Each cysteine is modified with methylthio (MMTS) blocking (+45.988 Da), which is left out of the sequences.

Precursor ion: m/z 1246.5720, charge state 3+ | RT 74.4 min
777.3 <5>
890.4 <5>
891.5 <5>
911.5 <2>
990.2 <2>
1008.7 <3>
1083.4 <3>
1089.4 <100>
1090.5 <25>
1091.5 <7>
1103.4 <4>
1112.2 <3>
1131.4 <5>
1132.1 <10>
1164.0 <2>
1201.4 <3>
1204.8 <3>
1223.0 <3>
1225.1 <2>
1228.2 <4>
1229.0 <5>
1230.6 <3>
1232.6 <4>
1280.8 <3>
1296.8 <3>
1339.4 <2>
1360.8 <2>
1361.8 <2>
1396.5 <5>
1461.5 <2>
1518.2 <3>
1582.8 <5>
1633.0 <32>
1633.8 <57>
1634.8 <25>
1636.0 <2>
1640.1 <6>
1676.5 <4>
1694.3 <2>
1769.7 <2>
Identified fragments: y8 (891.5), y11 +ELV (1232.6), y22++ (1225.1), y24++ +VE (1339.4), y26++ +ED (1461.5), y27++ +N (1518.2), y28++ +E (1582.8)
Assignment: TVEEDENEDVEEDSTGIEEKDIELVISQAN(deam)TTR
Probability correct: 45%
Other possibilities: TVEEDENEDVEEDSTGIEEKDIELVISQ(deam)ANTTR, 30%
The fragments leave the site open.

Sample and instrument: Species listed for the study: Caenorhabditis elegans and Homo sapiens. The sample: material: whole worms; extract: anti-HA immunoprecipitate; method: Orbitrap Fusion, CID ion trap. Digestion enzyme: trypsin. These are CID spectra. Fragments were measured at unit resolution, so match them within 0.5 m/z.